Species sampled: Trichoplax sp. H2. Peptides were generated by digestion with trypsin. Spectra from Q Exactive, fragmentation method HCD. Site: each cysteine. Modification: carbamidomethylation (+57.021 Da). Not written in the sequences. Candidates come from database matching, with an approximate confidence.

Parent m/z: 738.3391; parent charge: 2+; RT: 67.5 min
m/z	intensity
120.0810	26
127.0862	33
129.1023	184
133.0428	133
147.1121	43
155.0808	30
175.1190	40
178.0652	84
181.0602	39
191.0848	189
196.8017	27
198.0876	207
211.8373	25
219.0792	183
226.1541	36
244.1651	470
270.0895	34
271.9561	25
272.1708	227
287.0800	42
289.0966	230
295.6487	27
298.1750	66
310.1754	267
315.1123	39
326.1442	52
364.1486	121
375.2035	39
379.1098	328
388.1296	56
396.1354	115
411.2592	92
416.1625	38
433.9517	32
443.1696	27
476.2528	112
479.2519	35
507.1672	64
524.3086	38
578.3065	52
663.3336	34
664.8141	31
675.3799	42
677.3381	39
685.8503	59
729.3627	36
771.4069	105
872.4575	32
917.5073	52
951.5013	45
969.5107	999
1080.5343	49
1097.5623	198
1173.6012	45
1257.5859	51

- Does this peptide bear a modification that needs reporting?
  Yes, report oxidation on M1.

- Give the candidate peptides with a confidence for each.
  M(+15.99)ACQPTGTNNLPR
P(correct): 99%
Competing matches: n/a

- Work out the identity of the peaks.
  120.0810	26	n/a
127.0862	33	n/a
129.1023	184	n/a
133.0428	133	immonium C(cam)
147.1121	43	n/a
155.0808	30	b2-CH4SO
175.1190	40	y1
178.0652	84	n/a
181.0602	39	n/a
191.0848	189	a2
196.8017	27	n/a
198.0876	207	n/a
211.8373	25	n/a
219.0792	183	b2
226.1541	36	n/a
244.1651	470	n/a
270.0895	34	n/a
271.9561	25	n/a
272.1708	227	y2
287.0800	42	n/a
289.0966	230	internal-CQ
295.6487	27	n/a
298.1750	66	n/a
310.1754	267	n/a
315.1123	39	b3-CH4SO
326.1442	52	n/a
364.1486	121	n/a
375.2035	39	n/a
379.1098	328	b3
388.1296	56	n/a
396.1354	115	n/a
411.2592	92	n/a
416.1625	38	n/a
433.9517	32	n/a
443.1696	27	b4-CH4SO
476.2528	112	y9-H2O^2
479.2519	35	n/a
507.1672	64	b4
524.3086	38	n/a
578.3065	52	n/a
663.3336	34	n/a
664.8141	31	y12^2
675.3799	42	n/a
677.3381	39	n/a
685.8503	59	n/a
729.3627	36	n/a
771.4069	105	y7
872.4575	32	y8
917.5073	52	n/a
951.5013	45	y9-H2O
969.5107	999	y9
1080.5343	49	y10-NH3
1097.5623	198	y10
1173.6012	45	n/a
1257.5859	51	y11

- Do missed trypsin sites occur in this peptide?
  Zero.

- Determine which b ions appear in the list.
  b2, b3 and b4.

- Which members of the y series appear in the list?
  y1, y2, y7, y8, y9, y10, y11 and y12.

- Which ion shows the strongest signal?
  The signal at m/z 969.5107 is annotated y9: the last 9 residues (PTGTNNLPR), charge 1+.